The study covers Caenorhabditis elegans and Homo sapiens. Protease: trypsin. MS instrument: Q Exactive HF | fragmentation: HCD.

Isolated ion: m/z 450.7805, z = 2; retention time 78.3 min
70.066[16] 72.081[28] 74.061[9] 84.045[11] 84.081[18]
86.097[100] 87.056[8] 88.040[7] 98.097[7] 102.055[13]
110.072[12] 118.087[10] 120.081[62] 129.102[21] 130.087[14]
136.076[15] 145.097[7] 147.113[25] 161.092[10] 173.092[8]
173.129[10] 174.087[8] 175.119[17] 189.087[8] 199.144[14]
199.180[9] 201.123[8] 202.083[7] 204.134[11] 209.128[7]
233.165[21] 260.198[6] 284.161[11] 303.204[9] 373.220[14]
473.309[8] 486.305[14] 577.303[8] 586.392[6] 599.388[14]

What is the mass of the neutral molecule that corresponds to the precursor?
The value is 899.546 Da, the product of (m/z − 1.00728) and 2.

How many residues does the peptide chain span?
It has 9 residues.

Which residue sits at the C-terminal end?
K (lysine).

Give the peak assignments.
86.097 is L/I immonium, 72.081 is V immonium, 147.113 is y1+, 129.102 is y1-H2O+, 84.081 is K-NH3 immonium, 130.087 is y1-NH3+, 204.134 is y2+, 303.204 is y3+, 473.309 is y5+, 174.087 is a2+, 87.056 is a1+, 202.083 is b2+, 586.392 is y6+

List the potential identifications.
NSLIAVVGK
Match probability: 99%